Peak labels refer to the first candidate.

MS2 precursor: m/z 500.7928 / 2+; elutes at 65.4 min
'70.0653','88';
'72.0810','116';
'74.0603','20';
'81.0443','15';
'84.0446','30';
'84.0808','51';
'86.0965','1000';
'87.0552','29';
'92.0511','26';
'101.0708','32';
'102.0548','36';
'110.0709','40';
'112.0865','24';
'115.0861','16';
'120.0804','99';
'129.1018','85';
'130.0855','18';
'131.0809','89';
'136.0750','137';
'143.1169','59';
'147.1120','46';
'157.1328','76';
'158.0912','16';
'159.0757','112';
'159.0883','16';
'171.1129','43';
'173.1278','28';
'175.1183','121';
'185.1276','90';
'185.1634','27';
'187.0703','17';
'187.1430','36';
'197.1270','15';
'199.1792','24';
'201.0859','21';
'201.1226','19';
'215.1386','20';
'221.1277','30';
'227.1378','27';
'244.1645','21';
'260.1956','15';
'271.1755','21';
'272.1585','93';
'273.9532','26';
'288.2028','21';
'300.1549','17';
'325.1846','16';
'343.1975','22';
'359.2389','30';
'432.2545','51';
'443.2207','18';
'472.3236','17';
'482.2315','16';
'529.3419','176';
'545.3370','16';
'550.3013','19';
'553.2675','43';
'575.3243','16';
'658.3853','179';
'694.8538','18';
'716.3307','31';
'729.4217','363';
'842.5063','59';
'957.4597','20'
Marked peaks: 84.0446 = Imm-E-H2O, 86.0965 = Imm-L/I, 102.0548 = Imm-E, 112.0865 = Imm-R-NH3, 131.0809 = a2+, 143.1169 = internal-GL-CO, 157.1328 = internal-AI-CO, 158.0912 = y1-NH3+, 159.0757 = b2+, 171.1129 = internal-GL, 175.1183 = y1+, 185.1276 = internal-AI, 187.0703 = internal-EG, 201.0859 = internal-AE, 244.1645 = a3+, 271.1755 = y2-NH3+, 272.1585 = b3+, 288.2028 = y2+, 300.1549 = internal-EGL, 325.1846 = b4-H2O+, 343.1975 = b4+, 359.2389 = y3+, 472.3236 = y4+, 529.3419 = y5+, 658.3853 = y6+, 729.4217 = y7+, 842.5063 = y8+
Best hit: SAIAEGLALR, very strong
Theoretical neutral mass: 999.5713 Da; Precursor mass error: -0.2 ppm; Matched intensity: 67%; Residues whose order the peaks leave open: S1-A2

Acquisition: For digestion, trypsin was used. Peptides were fragmented with HCD and the spectra were recorded on Q Exactive.